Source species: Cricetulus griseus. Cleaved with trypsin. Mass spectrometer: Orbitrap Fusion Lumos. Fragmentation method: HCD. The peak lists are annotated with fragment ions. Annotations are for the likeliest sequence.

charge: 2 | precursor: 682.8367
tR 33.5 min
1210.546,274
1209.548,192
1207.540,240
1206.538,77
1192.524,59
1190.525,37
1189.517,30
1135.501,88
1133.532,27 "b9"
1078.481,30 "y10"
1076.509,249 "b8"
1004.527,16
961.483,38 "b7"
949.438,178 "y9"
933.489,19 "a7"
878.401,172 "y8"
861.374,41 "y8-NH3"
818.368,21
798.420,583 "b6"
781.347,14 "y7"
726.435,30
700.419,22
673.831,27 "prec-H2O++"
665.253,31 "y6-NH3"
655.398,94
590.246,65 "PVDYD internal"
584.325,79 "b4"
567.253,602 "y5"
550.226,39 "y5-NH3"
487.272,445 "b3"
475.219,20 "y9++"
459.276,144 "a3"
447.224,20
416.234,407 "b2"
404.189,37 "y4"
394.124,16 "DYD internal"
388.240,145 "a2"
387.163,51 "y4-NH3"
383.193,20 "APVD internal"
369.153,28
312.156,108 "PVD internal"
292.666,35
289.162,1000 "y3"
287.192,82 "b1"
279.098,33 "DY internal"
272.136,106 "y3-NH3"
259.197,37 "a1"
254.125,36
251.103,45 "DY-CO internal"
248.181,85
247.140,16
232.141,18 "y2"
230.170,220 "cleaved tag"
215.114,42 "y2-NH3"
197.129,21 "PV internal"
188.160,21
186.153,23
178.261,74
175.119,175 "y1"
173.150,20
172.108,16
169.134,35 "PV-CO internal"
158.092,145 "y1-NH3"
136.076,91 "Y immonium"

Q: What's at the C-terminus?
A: Arginine (R).

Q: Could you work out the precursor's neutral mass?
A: (m/z − 1.00728) × 2 = 1363.659 Da.

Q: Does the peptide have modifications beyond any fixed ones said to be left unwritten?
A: Yes, it bears a TMT 6/10/11-plex tag on the N-terminus.

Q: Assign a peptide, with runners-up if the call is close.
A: [TMT6plex]-GEAPVDYDGGR [firm, 99%]

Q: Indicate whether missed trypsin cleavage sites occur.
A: There are none.

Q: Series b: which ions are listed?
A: b1, b2, b3, b4, b6, b7, b8 and b9.

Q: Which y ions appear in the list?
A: y1, y2, y3, y4, y5, y7, y8, y9 and y10.